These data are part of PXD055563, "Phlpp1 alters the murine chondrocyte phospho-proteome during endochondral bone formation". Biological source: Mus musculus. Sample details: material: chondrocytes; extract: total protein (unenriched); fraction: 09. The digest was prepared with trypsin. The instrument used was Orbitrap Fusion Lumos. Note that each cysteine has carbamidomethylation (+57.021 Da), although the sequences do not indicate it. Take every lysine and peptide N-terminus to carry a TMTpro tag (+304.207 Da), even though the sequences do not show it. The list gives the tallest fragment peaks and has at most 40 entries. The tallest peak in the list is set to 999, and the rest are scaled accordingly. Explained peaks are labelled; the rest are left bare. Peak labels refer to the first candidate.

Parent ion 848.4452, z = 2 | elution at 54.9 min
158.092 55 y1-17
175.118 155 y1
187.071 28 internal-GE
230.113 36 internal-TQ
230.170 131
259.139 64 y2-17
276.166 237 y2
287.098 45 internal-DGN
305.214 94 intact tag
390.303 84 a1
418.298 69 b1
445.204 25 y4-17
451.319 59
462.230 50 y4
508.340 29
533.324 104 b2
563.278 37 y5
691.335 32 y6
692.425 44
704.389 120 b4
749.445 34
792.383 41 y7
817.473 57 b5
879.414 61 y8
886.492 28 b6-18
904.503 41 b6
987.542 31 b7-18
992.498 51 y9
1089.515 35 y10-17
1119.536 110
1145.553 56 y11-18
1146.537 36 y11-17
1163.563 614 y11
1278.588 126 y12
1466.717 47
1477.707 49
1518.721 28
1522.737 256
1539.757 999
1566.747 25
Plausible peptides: {"LDGNLSTQTGETR": "confident"}
Elemental formula: C63[13C]7H119N19[15N]2O27; Mass error: -0.1 ppm; Matched intensity: 57%; Backbone bonds with an ion: 10 of 12; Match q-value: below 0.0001; Source protein: Tubulin-specific chaperone D (Tbcd, Q8BYA0); Precursor neutral mass: 1694.876 Da; Order taken from the database: G3-N4, G10-E11